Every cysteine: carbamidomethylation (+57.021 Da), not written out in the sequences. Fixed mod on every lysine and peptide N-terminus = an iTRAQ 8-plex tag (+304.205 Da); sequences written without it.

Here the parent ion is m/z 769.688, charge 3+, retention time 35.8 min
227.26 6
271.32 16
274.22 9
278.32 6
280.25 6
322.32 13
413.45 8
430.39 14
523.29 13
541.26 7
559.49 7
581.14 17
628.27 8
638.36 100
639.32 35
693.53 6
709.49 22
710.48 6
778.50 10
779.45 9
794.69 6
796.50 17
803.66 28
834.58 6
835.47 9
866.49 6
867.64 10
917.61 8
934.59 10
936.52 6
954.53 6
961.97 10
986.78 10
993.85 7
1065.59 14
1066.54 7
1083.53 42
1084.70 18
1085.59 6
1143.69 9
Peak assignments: {"430.39": "y3", "559.49": "y4", "280.25": "y4^2", "835.47": "y6", "523.29": "b1", "638.36": "b2", "709.49": "b3", "796.50": "b4", "954.53": "b6", "1083.53": "b7", "778.50": "b4-H2O", "936.52": "b6-H2O", "1065.59": "b7-H2O", "639.32": "b2 13C", "710.48": "b3 13C", "1066.54": "b7-H2O 13C", "1084.70": "b7 13C"}
Peptide call: W(diox)DASASEPEYM(ox)EEVRR (50%) or W(diox)DASASEP(ox)EYMEEVRR (40%)

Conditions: Species of origin: Rattus rattus. The proteins were cleaved with trypsin. Instrument: LTQ Orbitrap Velos, CID. Fragment tolerance: 0.5 m/z.